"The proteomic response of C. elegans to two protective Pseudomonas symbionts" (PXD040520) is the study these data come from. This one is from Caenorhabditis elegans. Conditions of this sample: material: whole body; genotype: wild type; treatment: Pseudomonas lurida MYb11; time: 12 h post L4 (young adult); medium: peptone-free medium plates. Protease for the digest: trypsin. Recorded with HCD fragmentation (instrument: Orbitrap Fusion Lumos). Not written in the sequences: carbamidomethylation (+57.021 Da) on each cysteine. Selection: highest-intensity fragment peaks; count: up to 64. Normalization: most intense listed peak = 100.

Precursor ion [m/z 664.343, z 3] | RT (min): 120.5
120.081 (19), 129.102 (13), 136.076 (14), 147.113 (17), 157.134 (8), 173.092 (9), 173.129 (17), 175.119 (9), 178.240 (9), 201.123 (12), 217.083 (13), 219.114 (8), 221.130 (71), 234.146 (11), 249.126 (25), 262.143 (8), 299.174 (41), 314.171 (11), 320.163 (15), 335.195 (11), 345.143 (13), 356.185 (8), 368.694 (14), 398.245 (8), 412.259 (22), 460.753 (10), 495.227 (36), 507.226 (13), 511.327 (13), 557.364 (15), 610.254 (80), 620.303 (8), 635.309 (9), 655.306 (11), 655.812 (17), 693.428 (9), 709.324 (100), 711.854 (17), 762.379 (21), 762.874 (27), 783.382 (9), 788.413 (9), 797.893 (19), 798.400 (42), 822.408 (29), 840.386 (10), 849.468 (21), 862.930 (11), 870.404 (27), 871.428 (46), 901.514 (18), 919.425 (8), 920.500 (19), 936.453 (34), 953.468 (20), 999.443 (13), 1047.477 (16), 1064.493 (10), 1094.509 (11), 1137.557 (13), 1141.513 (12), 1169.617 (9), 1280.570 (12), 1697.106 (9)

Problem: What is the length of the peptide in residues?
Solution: Residue count: 18.

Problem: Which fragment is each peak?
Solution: 147.11: y1 | 335.20: y3 | 495.23: y4 | 610.25: y5 | 709.32: y6 | 822.41: y7 | 936.45: y8 | 299.17: b3 | 412.26: b4 | 511.33: b5 | 1169.62: b11 | 129.10: y1-H2O | 919.43: y8-NH3 | 1047.48: y9-NH3 | 693.43: b7-H2O | 345.14: int. SEQ | 398.25: int. GQLV

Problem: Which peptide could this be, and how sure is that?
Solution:
  LGQLVSLSEQNLVDCSTK (prob. 0.99)